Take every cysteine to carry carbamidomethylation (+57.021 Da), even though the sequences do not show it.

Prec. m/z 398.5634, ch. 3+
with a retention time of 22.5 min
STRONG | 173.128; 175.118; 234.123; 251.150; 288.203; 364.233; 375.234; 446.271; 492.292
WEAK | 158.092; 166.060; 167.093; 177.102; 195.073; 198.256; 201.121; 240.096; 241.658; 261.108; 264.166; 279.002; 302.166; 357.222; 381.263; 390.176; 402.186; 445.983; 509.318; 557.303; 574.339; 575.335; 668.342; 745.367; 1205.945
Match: LHLQQQASLR, 0.99
Mass error: +0.6 ppm
Intensity explained: 61%
Observed mass: 1192.668 Da
Order taken from the database: L1-H2
Fragment matches:
m/z 158.092: y1-17
m/z 175.118: y1
m/z 251.150: b2
m/z 288.203: y2
m/z 302.166: b5-17^2
m/z 357.222: y3-18
m/z 364.233: b3
m/z 375.234: y3
m/z 446.271: y4
m/z 492.292: b4
m/z 557.303: y5-17

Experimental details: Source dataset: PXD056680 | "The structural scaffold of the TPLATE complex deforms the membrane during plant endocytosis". Derived from Arabidopsis thaliana. Digest: trypsin.